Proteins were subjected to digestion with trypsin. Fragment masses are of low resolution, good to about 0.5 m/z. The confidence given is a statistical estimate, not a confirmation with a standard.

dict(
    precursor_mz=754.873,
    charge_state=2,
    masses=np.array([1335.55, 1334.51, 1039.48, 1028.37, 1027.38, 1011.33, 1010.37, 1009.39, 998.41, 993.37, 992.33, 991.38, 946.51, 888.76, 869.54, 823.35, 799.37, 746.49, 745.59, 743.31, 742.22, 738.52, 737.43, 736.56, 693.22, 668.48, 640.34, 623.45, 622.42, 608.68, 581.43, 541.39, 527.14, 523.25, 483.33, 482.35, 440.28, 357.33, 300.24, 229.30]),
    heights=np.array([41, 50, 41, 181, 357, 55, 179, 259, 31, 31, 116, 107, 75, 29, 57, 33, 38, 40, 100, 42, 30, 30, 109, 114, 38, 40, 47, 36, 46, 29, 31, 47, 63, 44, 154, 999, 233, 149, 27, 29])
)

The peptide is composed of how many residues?
A total of 13 residues.

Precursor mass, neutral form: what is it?
Evaluating 2 × (m/z − 1.00728) gives 1507.731 Da.

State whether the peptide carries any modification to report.
None.

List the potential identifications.
EYFAENSSVPPIR (very high, 99%)

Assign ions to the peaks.
440.28 is b_3+; 482.35 is y_4+; 483.33 is y_4+ isotope; 581.43 is y_5+; 622.42 is b_5-H2O+; 640.34 is b_5+; 668.48 is y_6+; 745.59 is prec-H2O++; 823.35 is b_7-H2O+; 869.54 is y_8+; 1009.39 is b_9-H2O+; 1010.37 is b_9-H2O+ isotope; 1027.38 is b_9+; 1028.37 is b_9+ isotope

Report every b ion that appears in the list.
b3, b5 and b9.

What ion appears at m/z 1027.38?
The ion b_9+ gives the peak at m/z 1027.38; it corresponds to the first 9 residues (EYFAENSSV), charge 1+.

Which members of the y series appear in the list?
y4, y5, y6 and y8.

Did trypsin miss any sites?
It has none.